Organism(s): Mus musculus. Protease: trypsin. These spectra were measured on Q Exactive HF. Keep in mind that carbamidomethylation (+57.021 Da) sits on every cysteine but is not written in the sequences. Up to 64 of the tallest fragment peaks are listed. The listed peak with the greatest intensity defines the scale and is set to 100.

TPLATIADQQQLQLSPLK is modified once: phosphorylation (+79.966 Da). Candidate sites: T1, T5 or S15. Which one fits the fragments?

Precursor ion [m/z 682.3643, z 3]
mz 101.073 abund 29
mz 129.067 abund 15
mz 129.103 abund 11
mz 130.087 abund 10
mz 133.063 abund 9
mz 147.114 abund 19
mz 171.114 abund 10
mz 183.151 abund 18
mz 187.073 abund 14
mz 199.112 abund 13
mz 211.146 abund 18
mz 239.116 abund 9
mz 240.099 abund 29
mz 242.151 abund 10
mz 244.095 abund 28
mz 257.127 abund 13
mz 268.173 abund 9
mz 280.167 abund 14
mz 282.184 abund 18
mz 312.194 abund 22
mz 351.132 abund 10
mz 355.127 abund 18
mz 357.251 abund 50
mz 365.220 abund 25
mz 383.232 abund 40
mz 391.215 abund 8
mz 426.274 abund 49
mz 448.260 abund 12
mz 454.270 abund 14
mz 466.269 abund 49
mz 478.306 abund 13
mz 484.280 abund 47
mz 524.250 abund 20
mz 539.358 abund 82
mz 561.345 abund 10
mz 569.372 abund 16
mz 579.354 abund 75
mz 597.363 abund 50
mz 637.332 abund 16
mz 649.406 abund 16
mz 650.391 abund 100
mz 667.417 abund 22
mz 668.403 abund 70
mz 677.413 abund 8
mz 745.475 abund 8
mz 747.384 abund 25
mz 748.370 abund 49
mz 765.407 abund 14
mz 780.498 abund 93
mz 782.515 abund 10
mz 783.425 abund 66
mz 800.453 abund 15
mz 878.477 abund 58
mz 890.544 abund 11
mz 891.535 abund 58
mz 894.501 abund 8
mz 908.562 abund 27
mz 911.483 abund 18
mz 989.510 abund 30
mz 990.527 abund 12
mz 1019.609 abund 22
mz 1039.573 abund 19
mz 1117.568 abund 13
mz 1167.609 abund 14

Checked against b6+ at 597.363, b8+ at 783.425 and y7+ at 878.477: S15 fits, no fit for T5. There is a fit between b5+ at 484.280, b6+ at 597.363 and y7+ at 878.477 and S15, and none between b5+ at 484.280, b6+ at 597.363 and y7+ at 878.477 and T1. The site is S15, that is, TPLATIADQQQLQLS[Phospho]PLK.

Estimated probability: 99%
Ions assigned:
y1-H2O+ 129.103
y1-NH3+ 130.087
y1+ 147.114
a2+ 171.114
internal PL-CO 183.151
internal AD 187.073
internal PL 211.146
internal QL 242.151
internal DQ 244.095
internal QQ 257.127
internal PLA 282.184
b3+ 312.194
y3+ 357.251
b4-H2O+ 365.220
b4+ 383.232
y4-H3PO4+ 426.274
b5-H2O+ 466.269
b5+ 484.280
y4+ 524.250
y5-H3PO4+ 539.358
a6+ 569.372
b6-H2O+ 579.354
b6+ 597.363
y5+ 637.332
b7-H2O+ 650.391
y6-H3PO4+ 667.417
b7+ 668.403
y6-H2O+ 747.384
y6-NH3+ 748.370
b8-H2O+ 765.407
y7-H3PO4+ 780.498
b8+ 783.425
y7+ 878.477
y8-H3PO4+ 908.562
b9+ 911.483
y8-NH3+ 989.510
y9-NH3+ 1117.568
b11+ 1167.609